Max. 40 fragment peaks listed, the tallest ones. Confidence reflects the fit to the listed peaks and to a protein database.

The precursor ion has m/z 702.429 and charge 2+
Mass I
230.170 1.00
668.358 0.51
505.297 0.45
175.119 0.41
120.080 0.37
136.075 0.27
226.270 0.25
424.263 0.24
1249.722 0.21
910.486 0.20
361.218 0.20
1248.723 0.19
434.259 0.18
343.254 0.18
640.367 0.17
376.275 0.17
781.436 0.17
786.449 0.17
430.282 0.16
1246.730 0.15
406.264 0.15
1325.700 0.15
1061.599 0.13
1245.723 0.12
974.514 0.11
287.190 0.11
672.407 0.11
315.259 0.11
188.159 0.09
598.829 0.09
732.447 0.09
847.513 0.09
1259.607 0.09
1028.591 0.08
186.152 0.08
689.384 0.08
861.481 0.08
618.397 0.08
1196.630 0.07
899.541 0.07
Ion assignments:
230.170  whole tag
315.259  a1
343.254  b1
376.275  y1
430.282  b2
618.397  y3
672.407  b4
732.447  y4
786.449  b5
861.481  y5
899.541  b6
1028.591  b7
1061.599  y7
Peptide matches: {"[TMT6plex]-LSLENLEK[TMT6plex]": "99%"}
Chemical formula: C57[13C]8H112N12[15N]2O19
Calculated mass: 1402.8437 Da
Explained intensity: 32%
Protein match: Phosphatidylinositide phosphatase SAC2 (INPP5F, Q9Y2H2)
Taxon: Homo sapiens
Measured neutral mass: 1402.843 Da

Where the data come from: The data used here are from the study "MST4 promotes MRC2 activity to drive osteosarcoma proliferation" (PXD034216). The origin of the sample is Homo sapiens. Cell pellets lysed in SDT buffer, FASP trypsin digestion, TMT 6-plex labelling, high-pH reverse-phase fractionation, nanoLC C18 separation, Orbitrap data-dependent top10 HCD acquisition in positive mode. Conditions of this sample: strain: SaOS-2; material: osteosarcoma cells; tmt mix: MST4 overexpression and empty vector control, three replicates each. Proteins were cut into peptides with trypsin. The instrument in this experiment was Orbitrap Fusion; ions were fragmented by HCD.